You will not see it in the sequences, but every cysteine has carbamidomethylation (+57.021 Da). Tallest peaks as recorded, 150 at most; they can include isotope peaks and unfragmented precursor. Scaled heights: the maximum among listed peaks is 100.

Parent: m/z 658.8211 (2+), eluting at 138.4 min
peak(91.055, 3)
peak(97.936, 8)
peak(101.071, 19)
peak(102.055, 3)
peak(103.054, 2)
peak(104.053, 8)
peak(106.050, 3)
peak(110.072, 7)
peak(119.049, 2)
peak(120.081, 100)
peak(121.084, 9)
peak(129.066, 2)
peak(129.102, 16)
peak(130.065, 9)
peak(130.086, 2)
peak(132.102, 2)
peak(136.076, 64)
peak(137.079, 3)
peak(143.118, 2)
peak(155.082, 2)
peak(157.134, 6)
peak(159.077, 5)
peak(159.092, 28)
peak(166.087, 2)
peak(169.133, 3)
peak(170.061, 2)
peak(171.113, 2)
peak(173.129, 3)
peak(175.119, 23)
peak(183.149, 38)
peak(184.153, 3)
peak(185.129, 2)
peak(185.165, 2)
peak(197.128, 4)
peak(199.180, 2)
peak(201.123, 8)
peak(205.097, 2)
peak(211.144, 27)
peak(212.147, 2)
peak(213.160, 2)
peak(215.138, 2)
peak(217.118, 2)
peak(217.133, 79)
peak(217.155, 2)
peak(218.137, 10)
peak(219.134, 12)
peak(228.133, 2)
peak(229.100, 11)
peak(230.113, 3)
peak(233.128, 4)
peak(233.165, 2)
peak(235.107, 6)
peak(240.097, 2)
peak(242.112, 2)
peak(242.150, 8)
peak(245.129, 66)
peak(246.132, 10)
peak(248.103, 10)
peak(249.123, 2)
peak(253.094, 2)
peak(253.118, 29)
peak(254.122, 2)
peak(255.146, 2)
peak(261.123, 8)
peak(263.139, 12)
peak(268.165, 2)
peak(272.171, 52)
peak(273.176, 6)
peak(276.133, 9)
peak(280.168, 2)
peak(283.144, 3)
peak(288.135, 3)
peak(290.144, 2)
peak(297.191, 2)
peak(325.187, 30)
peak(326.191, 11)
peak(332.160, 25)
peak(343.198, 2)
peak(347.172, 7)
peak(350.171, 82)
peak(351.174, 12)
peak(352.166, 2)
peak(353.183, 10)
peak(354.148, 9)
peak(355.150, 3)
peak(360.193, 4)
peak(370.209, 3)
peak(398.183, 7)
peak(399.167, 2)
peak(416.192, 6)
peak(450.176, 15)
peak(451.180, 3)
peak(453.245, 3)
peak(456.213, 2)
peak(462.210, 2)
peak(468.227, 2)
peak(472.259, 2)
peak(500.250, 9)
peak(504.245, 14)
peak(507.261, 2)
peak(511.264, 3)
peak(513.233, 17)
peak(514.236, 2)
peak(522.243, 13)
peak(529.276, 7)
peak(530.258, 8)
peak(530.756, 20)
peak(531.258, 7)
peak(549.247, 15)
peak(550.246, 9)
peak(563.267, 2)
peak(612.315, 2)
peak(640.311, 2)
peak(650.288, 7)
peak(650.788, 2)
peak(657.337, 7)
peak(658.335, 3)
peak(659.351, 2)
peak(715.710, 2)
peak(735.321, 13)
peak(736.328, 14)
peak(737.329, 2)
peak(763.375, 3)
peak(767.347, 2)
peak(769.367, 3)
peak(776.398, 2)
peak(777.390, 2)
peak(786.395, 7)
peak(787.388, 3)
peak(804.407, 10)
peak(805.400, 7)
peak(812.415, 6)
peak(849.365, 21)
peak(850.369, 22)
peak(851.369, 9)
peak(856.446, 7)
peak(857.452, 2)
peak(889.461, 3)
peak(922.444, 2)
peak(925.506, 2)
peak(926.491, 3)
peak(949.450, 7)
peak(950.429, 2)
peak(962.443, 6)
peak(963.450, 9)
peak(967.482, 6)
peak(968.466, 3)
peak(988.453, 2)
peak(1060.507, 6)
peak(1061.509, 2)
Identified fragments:
- 106.050: y1
- 253.118: y2
- 350.171: y3
- 513.233: y4
- 288.135: b2
- 416.192: b3
- 529.276: b4
- 804.407: b7
- 967.482: b8
- 235.107: y2-H2O
- 332.160: y3-H2O
- 398.183: b3-H2O
- 399.167: b3-NH3
- 511.264: b4-H2O
- 640.311: b6-NH3
- 786.395: b7-H2O
- 787.388: b7-NH3
- 949.450: b8-H2O
- 950.429: b8-NH3
- 242.150: internal-LGA
- 276.133: internal-GAF
- 325.187: internal-TQL-H2O
- 343.198: internal-TQL
- 370.209: internal-QLGA
- 101.071: immonium Q
- 120.081: immonium F
- 136.076: immonium Y
- 159.092: immonium W
- 121.084: immonium F isotope
- 137.079: immonium Y isotope
- 254.122: y2 isotope
- 326.191: internal-TQL-H2O isotope
- 351.174: y3 isotope
- 514.236: y4 isotope
Top candidate: WTQLGAFYPFS, probability 0.99
Calculated mass: 1315.6237 Da
Matched intensity: 38%
Backbone bonds with an ion: 7 of 10
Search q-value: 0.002

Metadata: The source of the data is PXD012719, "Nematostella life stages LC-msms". Organism(s): Nematostella vectensis. Protease for the digest: trypsin. The instrument was Q Exactive, and the fragmentation method was HCD.